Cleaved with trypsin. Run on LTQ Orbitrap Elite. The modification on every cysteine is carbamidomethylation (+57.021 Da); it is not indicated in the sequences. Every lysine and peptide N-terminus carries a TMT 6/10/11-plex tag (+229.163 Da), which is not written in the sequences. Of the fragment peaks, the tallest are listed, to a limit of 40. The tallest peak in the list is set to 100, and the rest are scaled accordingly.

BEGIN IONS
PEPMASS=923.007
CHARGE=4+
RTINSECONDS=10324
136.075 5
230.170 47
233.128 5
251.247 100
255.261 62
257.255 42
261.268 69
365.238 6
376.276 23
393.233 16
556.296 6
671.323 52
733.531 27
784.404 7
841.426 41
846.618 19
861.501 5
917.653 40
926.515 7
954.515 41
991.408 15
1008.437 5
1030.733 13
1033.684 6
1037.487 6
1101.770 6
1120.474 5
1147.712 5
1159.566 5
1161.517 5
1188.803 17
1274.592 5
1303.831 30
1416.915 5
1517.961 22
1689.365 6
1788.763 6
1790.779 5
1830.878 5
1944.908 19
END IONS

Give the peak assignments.
376.276 is y1 +K, 733.531 is y2 +K, 846.618 is y3 +I, 917.653 is y4 +A, 1030.733 is y5 +L, 1101.770 is y6 +A, 1188.803 is y7 +S, 1303.831 is y8 +D, 1416.915 is y9 +I, 1517.961 is y10 +T, 393.233 is b1 +Y, 556.296 is b2 +Y, 671.323 is b3 +D, 784.404 is b4 +L, 841.426 is b5 +G, 954.515 is b6 +L, 1944.908 is b14, 365.238 is a1, 926.515 is a6, 136.075 is Imm-Y, 230.170 is whole tag

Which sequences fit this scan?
{"YYDLGLPYRDQTDDQVTIDSALAIKK": "99%"}

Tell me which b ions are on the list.
b1, b2, b3, b4, b5, b6 and b14.

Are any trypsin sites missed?
After R9 and K25; 2 in total.